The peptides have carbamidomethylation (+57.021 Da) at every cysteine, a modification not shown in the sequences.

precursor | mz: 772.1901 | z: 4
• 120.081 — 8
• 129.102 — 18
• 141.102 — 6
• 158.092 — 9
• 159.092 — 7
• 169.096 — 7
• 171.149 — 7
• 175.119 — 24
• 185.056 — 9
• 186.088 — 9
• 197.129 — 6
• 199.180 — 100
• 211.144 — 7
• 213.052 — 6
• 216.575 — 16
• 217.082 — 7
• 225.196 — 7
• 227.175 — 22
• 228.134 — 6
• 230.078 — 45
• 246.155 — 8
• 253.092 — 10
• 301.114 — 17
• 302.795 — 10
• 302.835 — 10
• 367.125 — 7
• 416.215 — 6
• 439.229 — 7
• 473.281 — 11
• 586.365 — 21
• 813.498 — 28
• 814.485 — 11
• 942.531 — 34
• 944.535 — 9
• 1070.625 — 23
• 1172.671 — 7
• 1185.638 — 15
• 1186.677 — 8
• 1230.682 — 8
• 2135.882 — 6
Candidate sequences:
* LIDNATDTLILRPLITHDKENIINIAR (highly likely)
Modified residues: none | Formula: C136H233N39O42 | Explained intensity: 65% | Bonds covered: 8 of 26 | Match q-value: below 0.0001 | Organism: Proteus mirabilis | Order taken from the database: D3-D18, N21-I22, N24-I25
Annotated peaks:
158.09	y1-NH3
175.12	y1
186.09	int. NA
199.18	a2
211.14	int. PL
217.08	int. TD
227.18	b2
228.13	int. NI
230.08	int. DN
246.16	y2
253.09	int. HD
301.11	int. DNA
473.28	y4
586.37	y5
813.50	y7
942.53	y8
1070.63	y9

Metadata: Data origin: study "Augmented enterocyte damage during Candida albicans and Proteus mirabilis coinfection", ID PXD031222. Organisms in this study: Candida albicans and Proteus mirabilis HI4320. Conditions of this sample: strain: HI4320; medium: KBM cell culture medium; treatment: none (unconditioned medium); time: 5 h. The enzyme used for digestion was trypsin. Instrument used: Q Exactive HF.